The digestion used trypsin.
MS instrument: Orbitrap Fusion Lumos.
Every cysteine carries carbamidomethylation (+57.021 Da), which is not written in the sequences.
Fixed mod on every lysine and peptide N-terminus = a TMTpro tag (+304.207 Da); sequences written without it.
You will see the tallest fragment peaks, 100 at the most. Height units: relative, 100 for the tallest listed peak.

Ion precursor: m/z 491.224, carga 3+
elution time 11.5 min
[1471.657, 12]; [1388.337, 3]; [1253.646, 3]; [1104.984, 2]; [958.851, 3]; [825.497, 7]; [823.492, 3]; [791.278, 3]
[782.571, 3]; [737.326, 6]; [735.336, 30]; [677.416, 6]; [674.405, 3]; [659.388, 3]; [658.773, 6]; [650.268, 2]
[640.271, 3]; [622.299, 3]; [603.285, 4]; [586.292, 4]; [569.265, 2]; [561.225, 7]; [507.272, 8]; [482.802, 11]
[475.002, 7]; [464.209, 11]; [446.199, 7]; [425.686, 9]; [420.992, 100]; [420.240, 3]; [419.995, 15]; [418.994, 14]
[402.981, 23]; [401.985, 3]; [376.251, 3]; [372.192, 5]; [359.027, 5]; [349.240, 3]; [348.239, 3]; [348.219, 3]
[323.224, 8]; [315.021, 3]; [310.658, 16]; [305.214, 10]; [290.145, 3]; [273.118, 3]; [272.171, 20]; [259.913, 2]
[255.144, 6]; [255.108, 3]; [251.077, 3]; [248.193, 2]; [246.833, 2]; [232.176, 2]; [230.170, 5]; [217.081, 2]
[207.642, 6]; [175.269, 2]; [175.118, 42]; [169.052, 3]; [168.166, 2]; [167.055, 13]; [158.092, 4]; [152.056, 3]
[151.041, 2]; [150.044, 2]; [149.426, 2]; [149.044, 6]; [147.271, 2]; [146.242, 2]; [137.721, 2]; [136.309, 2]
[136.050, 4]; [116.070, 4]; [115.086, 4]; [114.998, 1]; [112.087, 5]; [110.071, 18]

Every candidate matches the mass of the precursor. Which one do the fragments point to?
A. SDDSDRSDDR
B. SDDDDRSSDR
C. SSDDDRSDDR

SDDDDRSSDR (B).

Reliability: 99%
Matched peaks: 112.087 (imm(R-NH3)), 158.092 (y1-NH3), 175.118 (y1), 273.118 (y2-NH3), 290.145 (y2), 305.214 (intact tag), 310.658 (y5++), 425.686 (y7++), 446.199 (y4-H2O), 464.209 (y4), 507.272 (b2), 603.285 (y5-NH3), 622.299 (b3), 640.271 (b9-H2O++), 735.336 (y6), 737.326 (b4), 1471.657 (parent)